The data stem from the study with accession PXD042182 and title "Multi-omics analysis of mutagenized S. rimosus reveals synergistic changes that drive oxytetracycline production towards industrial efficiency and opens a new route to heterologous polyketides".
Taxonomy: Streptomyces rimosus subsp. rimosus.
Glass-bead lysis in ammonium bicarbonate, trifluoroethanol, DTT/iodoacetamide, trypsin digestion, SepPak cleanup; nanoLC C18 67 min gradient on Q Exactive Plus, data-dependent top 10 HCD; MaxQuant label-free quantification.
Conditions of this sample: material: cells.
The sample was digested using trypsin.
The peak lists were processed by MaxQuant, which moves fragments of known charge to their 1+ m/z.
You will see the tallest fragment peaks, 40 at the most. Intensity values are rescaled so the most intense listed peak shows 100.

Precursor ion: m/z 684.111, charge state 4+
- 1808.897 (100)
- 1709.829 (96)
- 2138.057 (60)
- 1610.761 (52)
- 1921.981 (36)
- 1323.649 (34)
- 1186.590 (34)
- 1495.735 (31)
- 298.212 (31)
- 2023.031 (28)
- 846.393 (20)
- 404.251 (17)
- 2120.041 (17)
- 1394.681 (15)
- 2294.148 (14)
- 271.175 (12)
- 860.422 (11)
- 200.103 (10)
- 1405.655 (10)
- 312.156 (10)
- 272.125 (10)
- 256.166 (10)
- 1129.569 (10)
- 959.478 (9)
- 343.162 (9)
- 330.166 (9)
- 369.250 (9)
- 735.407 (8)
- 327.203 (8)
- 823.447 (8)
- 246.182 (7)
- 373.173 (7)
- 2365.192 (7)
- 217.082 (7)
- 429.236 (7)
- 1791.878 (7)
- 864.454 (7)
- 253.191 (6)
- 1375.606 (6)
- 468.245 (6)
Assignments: AAG internal = 200.10 | DT internal = 217.08 | y2 = 246.18 | LAA internal = 256.17 | GVD internal = 272.13 | b3 = 298.21 | DTL-18 internal = 312.16 | DTL internal = 330.17 | AGVD internal = 343.16 | b4 = 369.25 | GVDT internal = 373.17 | y4 = 404.25 | VDTL internal = 429.24 | y7 = 735.41 | y8 = 864.45 | y10 = 1129.57 | y11 = 1186.59 | y12 = 1323.65 | y13 = 1394.68 | y14 = 1495.74 | y15 = 1610.76 | y16 = 1709.83 | y17-17 = 1791.88 | y17 = 1808.90 | y18 = 1921.98 | y19 = 2023.03 | y20-18 = 2120.04 | y20 = 2138.06 | y22 = 2294.15 | y23 = 2365.19
Proposed peptide: ALLAAGVDTLVVDTAHGHQESMISAVK, 99%
Mods: none | Elemental formula: C118H197N33O39S | Share of listed intensity explained: 88% | Bond coverage: 18 of 26 | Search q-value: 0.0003 | Protein's organism: Streptomyces rimosus | Precursor neutral mass: 2732.415 Da | Residues whose order the peaks leave open: A1-L3, G6-V7, H18-Q19, S21-I23, S24-A25, V26-K27